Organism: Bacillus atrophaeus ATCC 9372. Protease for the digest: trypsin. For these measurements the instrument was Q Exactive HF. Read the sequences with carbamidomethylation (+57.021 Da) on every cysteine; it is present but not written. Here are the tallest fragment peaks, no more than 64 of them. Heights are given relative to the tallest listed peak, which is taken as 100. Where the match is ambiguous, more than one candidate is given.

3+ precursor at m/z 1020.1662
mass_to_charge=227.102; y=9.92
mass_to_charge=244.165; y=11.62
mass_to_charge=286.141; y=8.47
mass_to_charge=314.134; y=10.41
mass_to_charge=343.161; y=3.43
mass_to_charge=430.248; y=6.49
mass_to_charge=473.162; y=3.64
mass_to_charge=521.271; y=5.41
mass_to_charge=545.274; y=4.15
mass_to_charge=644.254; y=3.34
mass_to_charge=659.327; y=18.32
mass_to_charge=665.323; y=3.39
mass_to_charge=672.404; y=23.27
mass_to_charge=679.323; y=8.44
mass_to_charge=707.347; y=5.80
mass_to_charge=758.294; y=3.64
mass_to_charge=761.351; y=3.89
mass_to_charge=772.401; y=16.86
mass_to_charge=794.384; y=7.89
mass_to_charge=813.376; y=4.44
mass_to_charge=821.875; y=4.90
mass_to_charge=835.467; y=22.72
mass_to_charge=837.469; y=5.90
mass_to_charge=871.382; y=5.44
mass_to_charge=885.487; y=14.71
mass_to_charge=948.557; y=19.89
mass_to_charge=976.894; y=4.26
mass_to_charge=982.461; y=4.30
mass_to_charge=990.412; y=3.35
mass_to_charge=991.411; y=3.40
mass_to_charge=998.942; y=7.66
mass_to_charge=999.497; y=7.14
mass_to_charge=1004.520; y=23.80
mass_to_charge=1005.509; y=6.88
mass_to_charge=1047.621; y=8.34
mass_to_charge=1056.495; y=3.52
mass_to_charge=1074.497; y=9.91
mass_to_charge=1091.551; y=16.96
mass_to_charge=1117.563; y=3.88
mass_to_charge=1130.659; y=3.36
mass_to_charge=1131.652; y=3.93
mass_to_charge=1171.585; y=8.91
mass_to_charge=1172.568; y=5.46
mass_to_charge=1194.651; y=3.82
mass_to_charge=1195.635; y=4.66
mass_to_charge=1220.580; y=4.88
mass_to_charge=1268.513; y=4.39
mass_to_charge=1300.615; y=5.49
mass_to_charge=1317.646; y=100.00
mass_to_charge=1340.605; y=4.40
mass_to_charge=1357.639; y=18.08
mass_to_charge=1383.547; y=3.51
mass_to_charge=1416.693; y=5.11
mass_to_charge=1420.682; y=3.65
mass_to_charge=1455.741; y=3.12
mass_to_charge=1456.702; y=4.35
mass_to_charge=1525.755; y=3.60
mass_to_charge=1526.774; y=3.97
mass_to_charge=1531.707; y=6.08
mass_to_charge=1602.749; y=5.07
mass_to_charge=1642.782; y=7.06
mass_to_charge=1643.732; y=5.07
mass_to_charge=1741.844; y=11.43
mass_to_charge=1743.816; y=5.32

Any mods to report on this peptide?
None.

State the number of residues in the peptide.
Number of residues: 28.

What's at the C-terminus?
The residue is lysine (K).

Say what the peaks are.
244.17 (y2 +PK), 521.27 (y4 +NY), 707.35 (y5 +W), 794.38 (y6 +S), 1004.52 (y8 +PL), 1091.55 (y9 +S), 1220.58 (y10 +E), 1317.65 (y11 +P), 659.33 (y11²⁺), 1416.69 (y12 +V), 430.25 (b4), 545.27 (b5 +D), 772.40 (b7 +QV), 885.49 (b8 +L), 1171.59 (b11 +NGD), 1357.64 (b13 +GE), 679.32 (b13²⁺), 1456.70 (b14 +V), 1642.78 (b16 +AD), 1741.84 (b17 +V), 1300.62 (y11-NH3), 1340.61 (b13-NH3), 813.38 (b16-NH3²⁺), 227.10 (internal-PE), 286.14 (internal-GEV), 314.13 (internal-PES), 343.16 (internal-VDQ)

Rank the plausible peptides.
KAMVDQVLNGDGEVADVPESPLSWNYPK, probability 99%

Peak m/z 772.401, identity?
You are looking at b7 at m/z 772.401, which corresponds to the first 7 residues (KAMVDQV), charge 1+.

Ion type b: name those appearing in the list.
b4, b5, b7, b8, b11, b13, b14, b16 and b17.

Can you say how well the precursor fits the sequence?
+0.5 ppm, based on a calculated m/z of 1020.1657.

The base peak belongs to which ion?
The ion observed at m/z 1317.646 is y11. It represents the last 11 residues (PESPLSWNYPK), charge 1+.